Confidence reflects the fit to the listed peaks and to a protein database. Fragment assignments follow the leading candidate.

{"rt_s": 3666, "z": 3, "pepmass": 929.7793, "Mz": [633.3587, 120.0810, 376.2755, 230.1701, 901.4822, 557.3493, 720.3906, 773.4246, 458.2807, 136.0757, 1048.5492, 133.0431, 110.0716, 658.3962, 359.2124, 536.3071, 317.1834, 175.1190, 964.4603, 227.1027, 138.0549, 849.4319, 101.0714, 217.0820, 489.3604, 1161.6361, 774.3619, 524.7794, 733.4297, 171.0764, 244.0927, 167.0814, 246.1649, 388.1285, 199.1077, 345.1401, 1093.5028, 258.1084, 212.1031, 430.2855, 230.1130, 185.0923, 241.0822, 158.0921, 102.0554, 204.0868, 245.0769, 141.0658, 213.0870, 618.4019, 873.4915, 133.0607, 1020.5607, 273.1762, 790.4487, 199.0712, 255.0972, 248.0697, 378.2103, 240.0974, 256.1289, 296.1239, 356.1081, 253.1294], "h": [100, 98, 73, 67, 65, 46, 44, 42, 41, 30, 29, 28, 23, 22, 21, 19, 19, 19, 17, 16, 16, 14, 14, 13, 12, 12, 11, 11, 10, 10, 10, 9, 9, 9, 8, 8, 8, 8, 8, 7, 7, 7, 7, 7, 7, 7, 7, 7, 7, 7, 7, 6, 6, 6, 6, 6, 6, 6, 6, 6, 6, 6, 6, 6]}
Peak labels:
376.2755,y1 +K(tmt)
536.3071,y2 +C(cam)
633.3587,y3 +P
317.1834,y3^2
720.3906,y4 +S
849.4319,y5 +E
964.4603,y6 +D
1093.5028,y7 +E
359.2124,b1 +(tmt)-E
458.2807,b2 +V
557.3493,b3 +V
658.3962,b4 +T
773.4246,b5 +D
901.4822,b6 +Q
1048.5492,b7 +F
1161.6361,b8 +L
430.2855,a2
873.4915,a6
1020.5607,a7
167.0814,int(SP-18)
185.0923,int(SP)
199.0712,int(TD-18)
212.1031,int(TQ-18)
217.0820,int(TD)
230.1130,int(TQ)
240.0974,int(QE-18)
244.0927,int(DQ)
245.0769,int(ED)
248.0697,int(C(cam)S)
258.1084,int(QE)
345.1401,int(TDQ)
101.0714,imm(Q)
102.0554,imm(E)
120.0810,imm(F)
133.0431,imm(C(cam))
230.1701,cleaved tag
Match: (tmt)-EVVTDQFLC(cam)SGTQEDESPC(cam)K(tmt)
Est. probability: 99%
Calculated monoisotopic mass: 2786.3145 Da | Precursor mass error: +0.6 ppm | Explained intensity: 76% | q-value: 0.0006 | From protein: Complement C2 (C2, P06681) | Organism: Homo sapiens | Neutral mass: 2786.316 Da | Order taken from the database: C9-Q13

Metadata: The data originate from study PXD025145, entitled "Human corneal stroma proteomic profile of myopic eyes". The sample was prepared from Homo sapiens. The protease used was trypsin. Acquisition: HCD on Q Exactive.